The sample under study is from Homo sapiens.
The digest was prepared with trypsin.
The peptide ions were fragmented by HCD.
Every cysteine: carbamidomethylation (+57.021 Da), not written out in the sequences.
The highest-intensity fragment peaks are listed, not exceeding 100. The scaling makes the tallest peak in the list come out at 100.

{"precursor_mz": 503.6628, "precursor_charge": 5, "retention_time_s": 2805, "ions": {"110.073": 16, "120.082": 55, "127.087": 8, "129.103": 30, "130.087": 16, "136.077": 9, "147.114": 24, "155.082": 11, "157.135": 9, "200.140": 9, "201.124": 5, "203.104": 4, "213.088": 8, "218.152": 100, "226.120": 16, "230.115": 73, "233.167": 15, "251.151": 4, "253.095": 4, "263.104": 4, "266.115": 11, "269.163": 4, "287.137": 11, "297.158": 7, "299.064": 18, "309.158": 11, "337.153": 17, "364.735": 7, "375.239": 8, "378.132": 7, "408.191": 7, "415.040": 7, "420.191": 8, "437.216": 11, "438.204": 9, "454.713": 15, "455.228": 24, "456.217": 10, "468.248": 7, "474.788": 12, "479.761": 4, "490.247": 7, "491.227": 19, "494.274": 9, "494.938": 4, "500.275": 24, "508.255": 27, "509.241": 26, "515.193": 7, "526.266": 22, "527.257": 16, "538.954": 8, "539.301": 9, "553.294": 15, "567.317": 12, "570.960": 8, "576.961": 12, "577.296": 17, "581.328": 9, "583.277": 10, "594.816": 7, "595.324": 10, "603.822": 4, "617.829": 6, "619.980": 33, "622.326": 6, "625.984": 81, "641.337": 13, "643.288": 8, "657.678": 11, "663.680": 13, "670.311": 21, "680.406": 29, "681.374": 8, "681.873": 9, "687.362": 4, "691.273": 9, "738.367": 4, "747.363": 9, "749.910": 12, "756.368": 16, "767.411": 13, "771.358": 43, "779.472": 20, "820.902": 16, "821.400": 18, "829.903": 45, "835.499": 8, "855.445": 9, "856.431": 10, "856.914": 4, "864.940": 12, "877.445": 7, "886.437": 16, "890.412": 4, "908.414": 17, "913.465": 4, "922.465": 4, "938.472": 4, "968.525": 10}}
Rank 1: TQGPAALFDDHKLVLHTSSYDAK
Confidence: high, 99%
Next best: nothing close
Modified residues: none
Molecular formula: C112H172N30O36
Theoretical neutral mass: 2513.2551 Da
Protein match: Protein-arginine deiminase type-3 (PADI3, Q9ULW8)
Position in protein: 187-209
Residues the ladder does not order: T1-Q2, P4-A5, K12-L15, S19-D21
Ion assignments:
218.152  y2
625.984  y16+++
230.115  b2
120.082  imm F
771.358  y7
129.103  y1-H2O
508.255  b6-H2O
509.241  b6-NH3
455.228  b5
500.275  y13+++
147.114  y1
526.266  b6
670.311  y6
908.414  y8
577.296  y15+++ M+1
110.073  imm H
226.120  int GPA
130.087  y1-NH3
454.713  y8++
663.680  y17+++
749.910  y13++
576.961  y15+++
864.940  y15++
155.082  int GP
287.137  b3
437.216  b5-H2O
583.277  y5
856.431  y15-NH3++
681.873  y12++ M+1
200.140  y2-H2O
438.204  b5-NH3
494.274  int DHKL
136.077  imm Y
681.374  y12++
127.087  int GP-CO
213.088  b2-NH3
297.158  int GPAA
515.193  int FDDH
378.132  int FDD
622.326  b7-NH3
201.124  y2-NH3
253.095  int DH
687.362  y18+++
263.104  int FD
938.472  y16++
251.151  int LH
890.412  y8-H2O